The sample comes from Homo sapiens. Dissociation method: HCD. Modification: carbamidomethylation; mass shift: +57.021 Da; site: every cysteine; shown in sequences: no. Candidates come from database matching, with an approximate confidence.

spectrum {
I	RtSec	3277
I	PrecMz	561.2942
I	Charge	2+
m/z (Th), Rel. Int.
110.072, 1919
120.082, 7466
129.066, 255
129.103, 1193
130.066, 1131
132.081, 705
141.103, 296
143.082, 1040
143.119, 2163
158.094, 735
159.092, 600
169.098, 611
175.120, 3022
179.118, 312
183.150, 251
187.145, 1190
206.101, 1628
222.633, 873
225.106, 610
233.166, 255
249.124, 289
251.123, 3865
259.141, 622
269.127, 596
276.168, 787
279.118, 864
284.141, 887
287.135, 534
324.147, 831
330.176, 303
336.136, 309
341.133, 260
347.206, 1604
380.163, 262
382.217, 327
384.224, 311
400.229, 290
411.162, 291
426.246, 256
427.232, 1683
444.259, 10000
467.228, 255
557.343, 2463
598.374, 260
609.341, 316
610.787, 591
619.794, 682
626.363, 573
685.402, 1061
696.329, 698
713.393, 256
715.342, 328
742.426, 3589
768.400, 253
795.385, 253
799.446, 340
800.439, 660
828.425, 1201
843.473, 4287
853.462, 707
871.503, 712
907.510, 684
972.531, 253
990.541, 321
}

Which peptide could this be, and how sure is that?
MFTGQLPATR
Confidence in the match: 0.99

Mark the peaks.
| m/z | ion |
|---|---|
| 444.26 | y4 |
| 120.08 | imm F |
| 843.47 | y8 |
| 251.12 | a2 |
| 742.43 | y7 |
| 175.12 | y1 |
| 557.34 | y5 |
| 427.23 | y4-NH3 |
| 347.21 | y3 |
| 685.40 | y6 |
| 279.12 | b2 |
| 276.17 | y2 |
| 158.09 | y1-NH3 |
| 259.14 | y2-NH3 |
| 169.10 | int(PA) |
| 269.13 | int(TGQ-H2O) |
| 287.14 | int(TGQ) |
| 990.54 | y9 |
| 330.18 | y3-NH3 |
| 141.10 | int(PA-CO) |
| 249.12 | int(FT) |
| 380.16 | b3 |
| 426.25 | y4-H2O |
| 972.53 | y9-H2O |